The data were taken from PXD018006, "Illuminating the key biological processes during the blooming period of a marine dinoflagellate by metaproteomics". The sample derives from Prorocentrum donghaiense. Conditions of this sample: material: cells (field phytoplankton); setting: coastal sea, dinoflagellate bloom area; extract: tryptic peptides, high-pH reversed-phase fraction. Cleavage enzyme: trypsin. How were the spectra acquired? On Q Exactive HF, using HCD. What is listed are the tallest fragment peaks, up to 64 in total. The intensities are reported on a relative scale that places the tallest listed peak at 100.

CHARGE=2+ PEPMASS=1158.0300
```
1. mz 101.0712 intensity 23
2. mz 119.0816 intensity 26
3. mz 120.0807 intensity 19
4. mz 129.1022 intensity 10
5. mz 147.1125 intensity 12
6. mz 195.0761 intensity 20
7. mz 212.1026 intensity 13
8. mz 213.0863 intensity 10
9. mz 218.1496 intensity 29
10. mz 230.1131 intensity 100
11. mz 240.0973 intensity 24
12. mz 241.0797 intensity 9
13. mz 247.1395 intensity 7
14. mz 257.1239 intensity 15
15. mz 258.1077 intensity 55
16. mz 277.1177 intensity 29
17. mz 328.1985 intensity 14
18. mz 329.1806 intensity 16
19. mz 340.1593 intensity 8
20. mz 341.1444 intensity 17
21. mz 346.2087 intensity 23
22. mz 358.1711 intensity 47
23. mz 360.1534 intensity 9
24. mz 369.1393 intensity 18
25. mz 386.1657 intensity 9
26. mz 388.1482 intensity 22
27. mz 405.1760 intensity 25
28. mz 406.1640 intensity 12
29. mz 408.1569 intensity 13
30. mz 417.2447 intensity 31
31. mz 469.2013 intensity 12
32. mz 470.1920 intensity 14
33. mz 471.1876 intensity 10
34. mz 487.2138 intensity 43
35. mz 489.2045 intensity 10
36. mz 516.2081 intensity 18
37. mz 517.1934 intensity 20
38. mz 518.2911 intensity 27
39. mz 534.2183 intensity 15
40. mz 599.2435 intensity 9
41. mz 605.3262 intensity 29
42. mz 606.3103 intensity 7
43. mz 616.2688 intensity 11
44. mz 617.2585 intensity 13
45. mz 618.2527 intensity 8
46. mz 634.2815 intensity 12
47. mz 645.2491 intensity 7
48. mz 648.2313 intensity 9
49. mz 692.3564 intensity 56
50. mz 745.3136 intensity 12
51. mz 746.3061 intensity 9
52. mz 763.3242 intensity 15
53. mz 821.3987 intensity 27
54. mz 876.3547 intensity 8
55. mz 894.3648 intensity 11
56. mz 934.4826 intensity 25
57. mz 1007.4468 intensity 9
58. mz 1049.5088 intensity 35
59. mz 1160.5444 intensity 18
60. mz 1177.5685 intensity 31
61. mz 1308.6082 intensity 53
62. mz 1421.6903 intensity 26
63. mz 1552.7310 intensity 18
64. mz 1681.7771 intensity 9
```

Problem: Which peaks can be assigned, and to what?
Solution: {"147.1125": "y1", "218.1496": "y2", "346.2087": "y3", "417.2447": "y4", "518.2911": "y5", "605.3262": "y6", "692.3564": "y7", "821.3987": "y8", "934.4826": "y9", "1049.5088": "y10", "1177.5685": "y11", "1308.6082": "y12", "1421.6903": "y13", "1552.7310": "y14", "1681.7771": "y15", "230.1131": "b2", "358.1711": "b3", "487.2138": "b4", "634.2815": "b5", "763.3242": "b6", "894.3648": "b7", "1007.4468": "b8", "129.1022": "y1-H2O", "328.1985": "y3-H2O", "329.1806": "y3-NH3", "1160.5444": "y11-NH3", "212.1026": "b2-H2O", "213.0863": "b2-NH3", "340.1593": "b3-H2O", "341.1444": "b3-NH3", "469.2013": "b4-H2O", "470.1920": "b4-NH3", "616.2688": "b5-H2O", "617.2585": "b5-NH3", "745.3136": "b6-H2O", "876.3547": "b7-H2O", "240.0973": "internal QE-H2O", "257.1239": "internal QQ", "258.1077": "internal QE", "277.1177": "internal EF", "386.1657": "internal QQE", "405.1760": "internal QEF", "408.1569": "internal FEM", "534.2183": "internal QEFE", "101.0712": "imm Q", "120.0807": "imm F"}

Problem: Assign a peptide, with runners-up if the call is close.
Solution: TQQEFEMLMQDLESSTAQAK
Confidence: 99%

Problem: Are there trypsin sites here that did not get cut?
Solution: Zero.

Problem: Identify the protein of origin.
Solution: Uncharacterized protein (PCOR1329_LOCUS41993, A0ABN9TSY4, Prorocentrum cordatum), residues 256 to 275 (shared; other genes: 1).